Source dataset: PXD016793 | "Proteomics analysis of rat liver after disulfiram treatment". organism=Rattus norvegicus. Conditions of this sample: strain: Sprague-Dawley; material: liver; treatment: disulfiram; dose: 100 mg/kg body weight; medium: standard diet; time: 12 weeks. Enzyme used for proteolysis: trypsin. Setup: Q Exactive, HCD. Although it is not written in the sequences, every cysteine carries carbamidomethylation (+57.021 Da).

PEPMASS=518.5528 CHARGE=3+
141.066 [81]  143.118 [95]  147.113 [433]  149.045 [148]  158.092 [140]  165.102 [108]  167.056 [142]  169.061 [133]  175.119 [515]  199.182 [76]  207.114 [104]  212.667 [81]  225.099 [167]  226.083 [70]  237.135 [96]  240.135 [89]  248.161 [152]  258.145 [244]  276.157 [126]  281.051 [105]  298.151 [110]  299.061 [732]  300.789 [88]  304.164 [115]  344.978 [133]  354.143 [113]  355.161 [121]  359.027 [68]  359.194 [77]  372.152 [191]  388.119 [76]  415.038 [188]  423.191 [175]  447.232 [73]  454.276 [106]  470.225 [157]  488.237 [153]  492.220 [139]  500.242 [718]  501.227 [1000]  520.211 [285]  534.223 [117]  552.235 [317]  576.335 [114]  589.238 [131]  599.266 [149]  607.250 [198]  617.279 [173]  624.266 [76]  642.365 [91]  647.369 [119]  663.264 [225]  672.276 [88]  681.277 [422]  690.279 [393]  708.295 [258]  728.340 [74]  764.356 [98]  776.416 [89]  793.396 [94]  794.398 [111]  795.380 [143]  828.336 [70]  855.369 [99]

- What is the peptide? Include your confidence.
  - EGDVHSTFEEM[+15.9949]EK, secure, 99%

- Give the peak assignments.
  {"y1": 147.11, "y2": 276.16, "y3": 423.19, "y4": 552.24, "y5": 681.28, "y6": 828.34, "y2-H2O": 258.15, "y3-CH4SO": 359.19, "y4-CH4SO": 488.24, "y4-H2O": 534.22, "y5-CH4SO": 617.28, "y5-H2O": 663.26, "b2-H2O": 169.06, "b5-H2O": 520.21, "b6-H2O": 607.25, "b7-H2O": 708.30, "b8-H2O": 855.37}

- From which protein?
  3-oxoacyl-[acyl-carrier-protein] reductase (Cbr4, Q7TS56), residues 60 to 72.

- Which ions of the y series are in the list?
  y1, y2, y3, y4, y5 and y6.

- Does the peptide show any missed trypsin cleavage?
  No, none.